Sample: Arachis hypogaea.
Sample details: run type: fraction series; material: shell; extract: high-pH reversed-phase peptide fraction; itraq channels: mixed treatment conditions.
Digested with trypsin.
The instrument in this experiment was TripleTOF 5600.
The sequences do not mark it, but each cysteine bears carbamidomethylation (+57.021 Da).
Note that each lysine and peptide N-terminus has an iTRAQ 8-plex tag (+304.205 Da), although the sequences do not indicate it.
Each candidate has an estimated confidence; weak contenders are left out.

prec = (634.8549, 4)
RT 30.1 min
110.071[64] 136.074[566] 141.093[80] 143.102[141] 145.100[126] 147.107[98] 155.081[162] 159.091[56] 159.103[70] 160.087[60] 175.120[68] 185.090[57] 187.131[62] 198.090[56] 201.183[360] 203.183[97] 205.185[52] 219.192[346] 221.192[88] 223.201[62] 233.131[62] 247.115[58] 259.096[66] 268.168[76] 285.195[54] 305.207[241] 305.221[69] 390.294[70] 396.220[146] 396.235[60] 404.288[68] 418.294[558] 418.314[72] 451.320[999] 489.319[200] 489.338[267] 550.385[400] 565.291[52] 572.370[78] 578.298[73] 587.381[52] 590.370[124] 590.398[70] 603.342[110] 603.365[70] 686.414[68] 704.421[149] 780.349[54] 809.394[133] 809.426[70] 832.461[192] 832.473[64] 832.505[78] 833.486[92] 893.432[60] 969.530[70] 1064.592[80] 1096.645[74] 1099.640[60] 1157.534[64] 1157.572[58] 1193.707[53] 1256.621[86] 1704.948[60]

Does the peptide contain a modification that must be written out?
No, there is none to report.

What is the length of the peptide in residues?
17 residues.

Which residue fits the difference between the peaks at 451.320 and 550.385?
Gap 99.065: valine (V), residue mass 99.068.

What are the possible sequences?
IATNQPGLQFYTANYVK (confidence 99%)

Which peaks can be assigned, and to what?
451.320 y1
550.385 y2
1704.948 y12
418.294 b1
489.338 b2
590.370 b3
704.421 b4
832.473 b5
1099.640 b8
572.370 b3-H2O
686.414 b4-H2O
969.530 b7-NH3
390.294 a1
155.081 internal PG
396.220 internal QPGL
136.074 immonium Y